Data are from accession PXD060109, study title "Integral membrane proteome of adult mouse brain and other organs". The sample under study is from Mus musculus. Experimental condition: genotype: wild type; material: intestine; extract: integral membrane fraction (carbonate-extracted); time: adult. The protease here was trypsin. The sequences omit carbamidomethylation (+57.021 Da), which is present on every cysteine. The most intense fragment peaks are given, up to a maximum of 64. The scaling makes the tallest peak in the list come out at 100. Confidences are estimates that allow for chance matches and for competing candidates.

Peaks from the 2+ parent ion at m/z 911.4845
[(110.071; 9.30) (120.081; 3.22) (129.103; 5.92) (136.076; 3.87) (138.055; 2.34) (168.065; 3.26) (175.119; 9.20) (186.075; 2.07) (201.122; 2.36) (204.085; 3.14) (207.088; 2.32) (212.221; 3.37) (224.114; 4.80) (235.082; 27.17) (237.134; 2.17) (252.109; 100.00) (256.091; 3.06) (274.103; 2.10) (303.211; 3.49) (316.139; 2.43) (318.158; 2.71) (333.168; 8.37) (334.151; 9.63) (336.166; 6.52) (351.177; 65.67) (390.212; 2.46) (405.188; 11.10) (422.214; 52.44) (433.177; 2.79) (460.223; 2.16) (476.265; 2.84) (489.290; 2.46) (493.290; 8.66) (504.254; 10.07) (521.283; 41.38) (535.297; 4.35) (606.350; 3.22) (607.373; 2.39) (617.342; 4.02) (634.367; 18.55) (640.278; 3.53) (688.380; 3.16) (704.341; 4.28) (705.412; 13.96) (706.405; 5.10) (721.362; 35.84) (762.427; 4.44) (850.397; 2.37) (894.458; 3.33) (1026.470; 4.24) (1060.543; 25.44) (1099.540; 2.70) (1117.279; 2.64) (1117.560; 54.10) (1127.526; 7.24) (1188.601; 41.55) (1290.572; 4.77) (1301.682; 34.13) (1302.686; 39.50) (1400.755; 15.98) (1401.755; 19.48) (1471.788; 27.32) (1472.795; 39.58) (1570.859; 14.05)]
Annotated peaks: y1 (175.119) | y3 (390.212) | y6 (721.362) | y7 (850.397) | y9 (1060.543) | y10 (1117.560) | y11 (1188.601) | y12 (1301.682) | y13 (1400.755) | y14 (1471.788) | y15 (1570.859) | b2 (252.109) | b3 (351.177) | b4 (422.214) | b5 (521.283) | b6 (634.367) | b8 (762.427) | y6-NH3 (704.341) | b2-NH3 (235.082) | b3-H2O (333.168) | b3-NH3 (334.151) | b4-NH3 (405.188) | b5-NH3 (504.254) | b6-NH3 (617.342) | b7-NH3 (688.380) | a2 (224.114) | a5 (493.290) | int. HV (237.134) | imm H (110.071) | imm F (120.081) | y12 M+1 (1302.686) | y13 M+1 (1401.755) | y14 M+1 (1472.795)
Top candidate: NHVAVLAGPLEPSFQSR [firm]
Theoretical neutral mass: 1820.9533 Da
Share of listed intensity explained: 87%
Bond coverage: 11 of 16
Protein match: Transmembrane protein 236 (Tmem236, A2ARJ3)
Location: 200-216
Protein's organism: Mus musculus
Stretches of unproven order: N1-H2, P9-L10, P12-F14, Q15-S16